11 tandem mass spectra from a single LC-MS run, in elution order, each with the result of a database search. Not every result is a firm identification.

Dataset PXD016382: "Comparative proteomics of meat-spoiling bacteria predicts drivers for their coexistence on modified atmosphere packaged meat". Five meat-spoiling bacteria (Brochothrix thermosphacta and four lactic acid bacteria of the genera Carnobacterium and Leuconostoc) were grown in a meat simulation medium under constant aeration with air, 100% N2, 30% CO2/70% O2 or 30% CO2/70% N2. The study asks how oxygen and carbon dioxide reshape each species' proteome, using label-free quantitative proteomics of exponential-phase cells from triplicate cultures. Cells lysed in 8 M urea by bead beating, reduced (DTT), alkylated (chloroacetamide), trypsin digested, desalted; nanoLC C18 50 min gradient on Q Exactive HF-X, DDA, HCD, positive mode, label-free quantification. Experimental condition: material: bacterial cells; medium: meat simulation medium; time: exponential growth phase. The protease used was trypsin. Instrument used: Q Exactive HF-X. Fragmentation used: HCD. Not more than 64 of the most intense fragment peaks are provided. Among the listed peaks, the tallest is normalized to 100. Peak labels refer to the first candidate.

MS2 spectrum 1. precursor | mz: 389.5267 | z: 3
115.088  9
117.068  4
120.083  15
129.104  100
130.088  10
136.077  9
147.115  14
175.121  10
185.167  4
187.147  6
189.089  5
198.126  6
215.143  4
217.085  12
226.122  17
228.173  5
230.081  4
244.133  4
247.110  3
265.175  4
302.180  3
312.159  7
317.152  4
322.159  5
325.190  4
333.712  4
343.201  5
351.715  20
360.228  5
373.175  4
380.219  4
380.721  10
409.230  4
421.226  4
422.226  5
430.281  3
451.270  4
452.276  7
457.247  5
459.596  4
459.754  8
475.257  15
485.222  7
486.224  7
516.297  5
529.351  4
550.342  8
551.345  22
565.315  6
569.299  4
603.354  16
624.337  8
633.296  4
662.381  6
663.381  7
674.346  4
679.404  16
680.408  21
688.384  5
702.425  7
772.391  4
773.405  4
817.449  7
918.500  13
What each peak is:
y1	147.115
y8	772.391
y1-17	130.088
Y immonium	136.077
Leading candidate: VYMGHGVSGMK picked at isotope +1
Estimated confidence: less likely, 30%

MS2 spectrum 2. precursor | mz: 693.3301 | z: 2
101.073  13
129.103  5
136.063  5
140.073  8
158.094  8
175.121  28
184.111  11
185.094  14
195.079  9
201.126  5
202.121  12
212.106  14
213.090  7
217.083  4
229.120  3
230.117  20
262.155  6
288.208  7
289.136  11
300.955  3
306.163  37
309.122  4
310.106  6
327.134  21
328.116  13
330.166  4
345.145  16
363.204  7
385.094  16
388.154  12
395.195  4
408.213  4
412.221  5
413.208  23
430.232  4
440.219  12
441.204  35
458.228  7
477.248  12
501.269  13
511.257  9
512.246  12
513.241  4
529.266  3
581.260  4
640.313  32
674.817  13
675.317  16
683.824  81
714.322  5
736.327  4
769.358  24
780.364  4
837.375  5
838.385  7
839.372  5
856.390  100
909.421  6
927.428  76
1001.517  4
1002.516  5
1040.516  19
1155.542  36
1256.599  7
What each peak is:
y1	175.121
y2	262.155
y3	363.204
y4	477.248
y5	640.313
y6	769.358
y7	856.390
y8	927.428
y9	1040.516
y10	1155.542
y11	1256.599
b2	230.117
b3	345.145
b4	458.228
b5	529.266
y1-17	158.094
y7-18	838.385
y7-17	839.372
y8-18	909.421
y9-17^2	512.246
b2-18	212.106
b2-17	213.090
b3-18	327.134
b3-17	328.116
b4-18	440.219
b4-17	441.204
b5-18	511.257
a1	101.073
a2	202.121
a4	430.232
p-18^2	683.824
internal DL-28	201.126
internal TD	217.083
internal DL	229.120
Leading candidate: QTDLASEYNTSR picked at isotope +1
Estimated confidence: almost certain, 99%
Mods: none; Cleavages seen: 11 of 11; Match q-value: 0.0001

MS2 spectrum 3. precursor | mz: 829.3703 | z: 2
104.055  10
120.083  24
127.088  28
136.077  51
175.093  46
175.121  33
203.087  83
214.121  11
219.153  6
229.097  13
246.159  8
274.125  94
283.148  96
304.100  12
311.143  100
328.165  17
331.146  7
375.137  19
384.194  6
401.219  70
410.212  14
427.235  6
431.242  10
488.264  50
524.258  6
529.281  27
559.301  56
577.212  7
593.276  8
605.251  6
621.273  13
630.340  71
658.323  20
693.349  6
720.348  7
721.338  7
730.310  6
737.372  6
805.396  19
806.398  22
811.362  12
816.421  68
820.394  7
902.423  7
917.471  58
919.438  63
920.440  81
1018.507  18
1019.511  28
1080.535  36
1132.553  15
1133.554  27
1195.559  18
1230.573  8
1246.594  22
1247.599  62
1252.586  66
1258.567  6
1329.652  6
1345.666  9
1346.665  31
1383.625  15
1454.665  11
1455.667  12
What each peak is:
y1	175.121
y2	246.159
y4	431.242
y5	488.264
y6	559.301
y7	630.340
y8	816.421
y9	917.471
y10	1080.535
y11	1195.559
y12	1252.586
y13	1383.625
y14	1454.665
b2	203.087
b3	274.125
b6	577.212
a2	175.093
internal MGD	304.100
internal AMGD	375.137
M immonium	104.055
Y immonium	136.077
y14 M+1	1455.667
Leading candidate: AMAMGDYTWAAGGQAR picked at isotope +1
Estimated confidence: highly likely, 90%
Mods: none; Cleavages seen: 13 of 15; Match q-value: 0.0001

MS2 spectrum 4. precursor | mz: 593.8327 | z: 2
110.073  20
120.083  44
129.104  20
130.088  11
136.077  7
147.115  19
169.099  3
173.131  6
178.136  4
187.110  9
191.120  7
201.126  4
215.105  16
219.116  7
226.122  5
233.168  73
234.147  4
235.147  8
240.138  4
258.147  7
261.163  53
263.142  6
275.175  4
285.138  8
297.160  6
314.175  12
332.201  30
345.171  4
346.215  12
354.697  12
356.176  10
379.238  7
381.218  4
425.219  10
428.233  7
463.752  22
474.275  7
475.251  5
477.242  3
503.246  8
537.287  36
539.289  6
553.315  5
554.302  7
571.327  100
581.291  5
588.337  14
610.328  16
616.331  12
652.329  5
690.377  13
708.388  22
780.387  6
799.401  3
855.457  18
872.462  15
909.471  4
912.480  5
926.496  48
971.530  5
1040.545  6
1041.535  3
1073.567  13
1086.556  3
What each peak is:
y1	147.115
y2	275.175
y3	346.215
y4	474.275
y5	571.327
y6	708.388
y6^2	354.697
y7	855.457
y7^2	428.233
y8	926.496
y8^2	463.752
y9	1073.567
y9^2	537.287
b2	261.163
b3	332.201
b5	616.331
b8	912.480
b9	1040.545
y1-18	129.104
y1-17	130.088
y2-17	258.147
y5-17	554.302
y8-17	909.471
a2	233.168
a5	588.337
internal FA-28	191.120
internal FA	219.116
internal PQ	226.122
internal FH	285.138
internal PQA	297.160
internal AFH	356.176
internal PQAQ	425.219
internal FAFH	503.246
H immonium	110.073
F immonium	120.083
Leading candidate: IFAFHPQAQK
Estimated confidence: almost certain, 99%
Mods: none; Cleavages seen: 9 of 9; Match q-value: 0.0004

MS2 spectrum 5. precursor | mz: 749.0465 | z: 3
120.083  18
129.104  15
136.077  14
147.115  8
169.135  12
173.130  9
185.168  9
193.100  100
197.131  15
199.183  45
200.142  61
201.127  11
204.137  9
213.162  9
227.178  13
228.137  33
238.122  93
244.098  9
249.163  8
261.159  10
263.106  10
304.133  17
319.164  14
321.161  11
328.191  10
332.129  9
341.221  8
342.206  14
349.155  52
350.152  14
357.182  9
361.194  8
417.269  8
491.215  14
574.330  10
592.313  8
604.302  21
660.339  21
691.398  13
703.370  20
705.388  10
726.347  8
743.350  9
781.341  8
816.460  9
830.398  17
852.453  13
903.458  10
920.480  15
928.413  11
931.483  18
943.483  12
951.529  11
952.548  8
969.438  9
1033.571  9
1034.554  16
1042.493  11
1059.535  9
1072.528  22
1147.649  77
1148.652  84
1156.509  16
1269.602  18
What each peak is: no ion series assigned
Leading candidate: not identified

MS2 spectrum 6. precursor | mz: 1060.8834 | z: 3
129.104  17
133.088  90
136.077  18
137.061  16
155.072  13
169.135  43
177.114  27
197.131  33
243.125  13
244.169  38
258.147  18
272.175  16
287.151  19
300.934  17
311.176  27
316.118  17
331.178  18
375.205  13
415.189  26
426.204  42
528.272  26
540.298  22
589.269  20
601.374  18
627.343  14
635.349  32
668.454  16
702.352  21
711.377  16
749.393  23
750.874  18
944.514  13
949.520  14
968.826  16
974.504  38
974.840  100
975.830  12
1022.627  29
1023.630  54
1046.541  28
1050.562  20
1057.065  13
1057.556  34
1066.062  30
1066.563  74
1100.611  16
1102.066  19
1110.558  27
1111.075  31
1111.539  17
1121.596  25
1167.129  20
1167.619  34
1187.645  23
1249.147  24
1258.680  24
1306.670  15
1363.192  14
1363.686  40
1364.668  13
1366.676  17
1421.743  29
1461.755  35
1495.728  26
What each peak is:
y2	244.169
y5	601.374
y10	1100.611
y11	1187.645
y12	1258.680
y13	1421.743
y13^2	711.377
y19^2	1046.541
y20^2	1111.075
y21^2	1167.619
y22^2	1249.147
y23^2	1306.670
y24^2	1363.686
y26^2	1461.755
b3	258.147
y1-18	129.104
y20-18^2	1102.066
Y immonium	136.077
Leading candidate: SGIPVNDYLQ(deam)TNIDNIYASGDVIDKTQPK picked at isotope +1
Estimated confidence: less likely, 35%
Other candidates: SGIPVNDYLQTN(deam)IDNIYASGDVIDKTQPK picked at isotope +1 (less likely, 15%); SGIPVNDYLQTNIDN(deam)IYASGDVIDKTQPK picked at isotope +1 (less likely, 15%); SGIPVNDYLQTNIDNIYASGDVIDKTQPK picked at isotope +2 (less likely, 15%)

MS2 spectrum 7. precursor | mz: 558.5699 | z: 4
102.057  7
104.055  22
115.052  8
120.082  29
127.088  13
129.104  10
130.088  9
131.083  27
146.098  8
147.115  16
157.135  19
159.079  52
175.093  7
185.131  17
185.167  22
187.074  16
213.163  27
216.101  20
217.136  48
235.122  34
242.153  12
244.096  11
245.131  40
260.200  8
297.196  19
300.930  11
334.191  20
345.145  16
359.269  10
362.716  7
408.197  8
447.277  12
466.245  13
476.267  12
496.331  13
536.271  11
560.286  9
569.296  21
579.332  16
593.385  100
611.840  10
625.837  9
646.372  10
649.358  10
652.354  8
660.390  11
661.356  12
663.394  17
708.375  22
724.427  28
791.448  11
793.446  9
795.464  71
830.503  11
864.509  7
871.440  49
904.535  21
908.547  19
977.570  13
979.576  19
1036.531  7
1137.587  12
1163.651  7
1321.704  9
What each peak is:
y1	147.115
y2	260.200
y3	359.269
y4	496.331
y5	593.385
y5^2	297.196
y6	724.427
y6^2	362.716
y7	795.464
y8	908.547
b2	159.079
b3	216.101
b4	345.145
b12	1137.587
b12^2	569.296
b13^2	625.837
b14	1321.704
b14^2	661.356
y1-18	129.104
y1-17	130.088
b12-18^2	560.286
b14-18^2	652.354
a2	131.083
internal GG	115.052
internal LA-28	157.135
internal LA	185.131
internal VI-28	185.167
internal GE	187.074
internal VI	213.163
internal PH	235.122
internal GLA	242.153
internal GGE	244.096
internal PHV	334.191
internal PHVI	447.277
internal PHGLA	476.267
E immonium	102.057
M immonium	104.055
F immonium	120.082
Leading candidate: TGGEFGLPHGLAIAIAMPHVIK picked at isotope +2
Estimated confidence: almost certain, 99%
Mods: none; Cleavages seen: 13 of 21; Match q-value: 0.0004

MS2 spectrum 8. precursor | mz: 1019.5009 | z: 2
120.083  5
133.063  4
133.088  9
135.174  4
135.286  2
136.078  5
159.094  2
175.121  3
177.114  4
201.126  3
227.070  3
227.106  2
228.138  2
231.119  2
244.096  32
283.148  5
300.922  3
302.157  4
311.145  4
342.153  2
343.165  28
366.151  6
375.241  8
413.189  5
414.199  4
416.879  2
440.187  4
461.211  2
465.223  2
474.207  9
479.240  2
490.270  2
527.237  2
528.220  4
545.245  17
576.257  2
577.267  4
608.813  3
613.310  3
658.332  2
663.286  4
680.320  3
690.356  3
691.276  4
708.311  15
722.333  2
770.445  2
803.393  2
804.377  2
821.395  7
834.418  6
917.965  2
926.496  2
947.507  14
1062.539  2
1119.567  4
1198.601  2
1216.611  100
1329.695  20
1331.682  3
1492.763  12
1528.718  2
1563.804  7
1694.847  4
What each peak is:
y1	175.121
y3	375.241
y4	490.270
y7	834.418
y8	947.507
y9	1062.539
y10	1119.567
y11	1216.611
y11^2	608.813
y12	1329.695
y13	1492.763
y14	1563.804
y15	1694.847
b2	244.096
b3	343.165
b4	474.207
b5	545.245
b6	708.311
b7	821.395
y11-18	1198.601
b2-17	227.070
b5-18	527.237
b5-17	528.220
b7-18	803.393
b7-17	804.377
a6	680.320
internal LS	201.126
internal QV	228.138
internal VM	231.119
internal VMA	302.157
internal MAY	366.151
internal VMAY	465.223
internal MAYL	479.240
Y immonium	136.078
W immonium	159.094
Leading candidate: DQVMAYLPGDIGTWDLSR picked at isotope +1
Estimated confidence: almost certain, 99%
Mods: none; Cleavages seen: 13 of 17; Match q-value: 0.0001

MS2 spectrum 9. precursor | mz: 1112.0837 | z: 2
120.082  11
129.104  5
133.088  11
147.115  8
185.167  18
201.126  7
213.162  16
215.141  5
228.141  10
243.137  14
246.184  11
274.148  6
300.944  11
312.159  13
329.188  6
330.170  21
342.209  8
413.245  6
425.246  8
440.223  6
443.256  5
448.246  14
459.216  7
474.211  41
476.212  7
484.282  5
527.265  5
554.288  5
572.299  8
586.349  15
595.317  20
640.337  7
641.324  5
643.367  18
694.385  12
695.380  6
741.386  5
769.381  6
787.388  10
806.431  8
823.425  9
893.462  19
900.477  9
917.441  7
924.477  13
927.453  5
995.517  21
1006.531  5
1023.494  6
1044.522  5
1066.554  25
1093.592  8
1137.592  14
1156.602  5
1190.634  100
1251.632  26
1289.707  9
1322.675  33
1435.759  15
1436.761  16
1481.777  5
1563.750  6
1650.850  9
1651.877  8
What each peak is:
y1	147.115
y2	246.184
y4	448.246
y5	595.317
y6	694.385
y7	823.425
y8	924.477
y9	995.517
y10	1066.554
y11	1137.592
y12	1251.632
y13	1322.675
y14	1435.759
y16	1650.850
b2	243.137
b3	330.170
b4	443.256
b5	572.299
b7	787.388
b8	900.477
b11	1156.602
y1-18	129.104
b3-18	312.159
b4-18	425.246
b5-18	554.288
b6-18	641.324
b7-18	769.381
a2	215.141
internal SL	201.126
internal SQL	329.188
internal ESLE	459.216
F immonium	120.082
y14 M+1	1436.761
Leading candidate: LESLESQLANAAATEVFSDVK picked at isotope +1
Estimated confidence: almost certain, 99%
Mods: none; Cleavages seen: 17 of 20; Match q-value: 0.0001

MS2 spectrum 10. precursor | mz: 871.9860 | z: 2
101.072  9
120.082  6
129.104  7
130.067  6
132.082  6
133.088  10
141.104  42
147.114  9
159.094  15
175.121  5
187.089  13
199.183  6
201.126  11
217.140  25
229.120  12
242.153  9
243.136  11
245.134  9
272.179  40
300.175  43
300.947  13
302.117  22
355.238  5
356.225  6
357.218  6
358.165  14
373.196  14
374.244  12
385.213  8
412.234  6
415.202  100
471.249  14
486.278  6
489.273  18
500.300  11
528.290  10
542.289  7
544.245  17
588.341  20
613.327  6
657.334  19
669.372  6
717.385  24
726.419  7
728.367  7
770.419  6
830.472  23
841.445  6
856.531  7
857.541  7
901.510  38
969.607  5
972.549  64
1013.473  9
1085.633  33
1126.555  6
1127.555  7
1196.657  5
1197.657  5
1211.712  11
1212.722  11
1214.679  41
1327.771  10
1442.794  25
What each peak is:
y1	147.114
y3	374.244
y4	489.273
y5	588.341
y6	717.385
y7	830.472
y8	901.510
y9	972.549
y10	1085.633
y11	1214.679
y12	1327.771
y13	1442.794
b2	300.175
b3	415.202
b4	528.290
b5	657.334
b6	770.419
y1-18	129.104
y3-17	357.218
y11-18	1196.657
y11-17	1197.657
a2	272.179
internal DI-28	201.126
internal DI	229.120
internal IE	243.136
internal WD	302.117
internal IEI	356.225
internal DIE	358.165
internal EIAA	385.213
internal DIEI	471.249
internal WDIE	544.245
W immonium	159.094
Leading candidate: LWDIEIAALEVDNLK picked at isotope +1
Estimated confidence: almost certain, 99%
Mods: none; Cleavages seen: 12 of 14; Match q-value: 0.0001

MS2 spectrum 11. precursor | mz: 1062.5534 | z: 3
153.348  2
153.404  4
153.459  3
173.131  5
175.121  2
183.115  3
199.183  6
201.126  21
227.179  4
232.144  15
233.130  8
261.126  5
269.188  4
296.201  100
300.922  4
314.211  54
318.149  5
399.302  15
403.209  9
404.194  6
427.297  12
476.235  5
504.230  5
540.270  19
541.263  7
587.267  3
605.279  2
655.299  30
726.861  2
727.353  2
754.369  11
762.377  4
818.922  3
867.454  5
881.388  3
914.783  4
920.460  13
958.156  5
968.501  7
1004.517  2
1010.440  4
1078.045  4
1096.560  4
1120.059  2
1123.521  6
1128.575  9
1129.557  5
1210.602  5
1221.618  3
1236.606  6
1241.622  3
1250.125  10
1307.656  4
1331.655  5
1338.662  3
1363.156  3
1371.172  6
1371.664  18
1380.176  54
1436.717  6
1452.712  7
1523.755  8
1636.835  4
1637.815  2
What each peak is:
y1	175.121
y2	232.144
y4	404.194
y6	655.299
y7	754.369
y8	867.454
y9	968.501
y10	1096.560
y11	1210.602
y12	1338.662
y13	1452.712
y13^2	726.861
y14	1523.755
y14^2	762.377
y15	1636.835
y15^2	818.922
y18^2	1004.517
y19^2	1078.045
y20^2	1128.575
y21^2	1221.618
y22^2	1250.125
y23^2	1331.655
y24^2	1380.176
y25^3	958.156
b2	201.126
b3	314.211
b4	427.297
b12	1436.717
y10-17^2	540.270
y20-17^2	1120.059
y22-17^2	1241.622
y24-18^2	1371.172
y24-17^2	1371.664
b2-18	183.115
b3-18	296.201
a2	173.131
a4	399.302
internal IL-28	199.183
internal IL	227.179
internal PY-28	233.130
internal PY	261.126
internal PYG	318.149
internal PYGW	504.230
internal PYGWT	605.279
Leading candidate: LSILPYGWTFEELLANQNQTLVNHGN(deam)GR
Estimated confidence: more likely than not, 70%
Other candidates: LSILPYGWTFEELLANQNQTLVN(deam)HGNGR (less likely, 30%)